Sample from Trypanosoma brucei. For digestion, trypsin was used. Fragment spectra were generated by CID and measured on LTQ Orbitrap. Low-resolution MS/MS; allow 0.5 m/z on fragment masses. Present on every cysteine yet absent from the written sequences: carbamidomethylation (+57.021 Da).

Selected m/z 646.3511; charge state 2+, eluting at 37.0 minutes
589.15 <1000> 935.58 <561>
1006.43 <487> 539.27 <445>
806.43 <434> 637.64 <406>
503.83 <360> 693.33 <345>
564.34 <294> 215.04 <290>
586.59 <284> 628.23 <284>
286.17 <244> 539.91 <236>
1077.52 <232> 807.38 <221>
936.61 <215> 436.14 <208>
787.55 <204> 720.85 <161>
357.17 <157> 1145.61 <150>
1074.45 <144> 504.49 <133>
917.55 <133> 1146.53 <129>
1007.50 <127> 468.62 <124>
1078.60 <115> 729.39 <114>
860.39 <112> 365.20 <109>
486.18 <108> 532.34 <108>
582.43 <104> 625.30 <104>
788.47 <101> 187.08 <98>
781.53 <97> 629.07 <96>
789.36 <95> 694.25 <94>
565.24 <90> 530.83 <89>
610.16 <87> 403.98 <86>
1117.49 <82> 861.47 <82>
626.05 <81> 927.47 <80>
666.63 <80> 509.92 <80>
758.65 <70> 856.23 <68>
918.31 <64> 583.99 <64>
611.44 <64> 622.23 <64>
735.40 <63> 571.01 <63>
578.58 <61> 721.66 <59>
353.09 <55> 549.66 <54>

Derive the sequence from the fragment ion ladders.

A precursor at m/z 646.3511 with charge 2+ means a neutral mass of 1290.688 Da.

y series, C-terminal residue first, counted from water plus a proton (19.018):
y 365.20: +346.18 = a gap that could be C(+57.02) + W
y 436.14: +70.94 = A
y 564.34: +128.20 = K/Q
y 693.33: +128.99 = E
y 806.43: +113.10 = L/I
y 935.58: +129.15 = E
y 1006.43: +70.85 = A
y 1077.52: +71.09 = A
Going from the last y ion to the whole peptide (MH+): 214.17 = a gap that could be D + V, or L/I + T

b series, N-terminal residue first, counted from a proton (1.007):
b2 215.04: +214.03 = a gap that could be D + V, or L/I + T
b3 286.17: +71.13 = A
b4 357.17: +71.00 = A
b5 486.18: +129.01 = E
b 927.47: +441.29 = an open gap
b 1074.45: +146.98 = F
b 1145.61: +71.16 = A
From the end of the b ladder to the whole peptide (MH+, less water): 128.07 = K/Q

These steps get as far as <gap 214.03>AAELE(K/Q)AFA(K/Q), leaving the gaps open. Mass does not tell L from I, so L stands for either.

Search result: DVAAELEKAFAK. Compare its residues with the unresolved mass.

Gap 214.03 -> DV (214.095)
Its calculated mass is 1290.682 Da, and the precursor gives 1290.688.

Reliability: near certain, 99%
Fragment annotation:
a2 187.08
b2 215.04
b3 286.17
b4 357.17
y3 365.20
y7 2+ 403.98
y4 436.14
b5 486.18
y9 2+ 503.83
y10 2+ 539.27
y5 564.34
y5 iso1 565.24
y11 2+ 589.15
prec-H2O 2+ 637.64
y6 693.33
y6 iso1 694.25
y7 806.43
y7 iso1 807.38
b9 927.47
y8 935.58
y8 iso1 936.61
y9 1006.43
y9 iso1 1007.50
b10 1074.45
y10 1077.52
y10 iso1 1078.60
b11 1145.61
b11 iso1 1146.53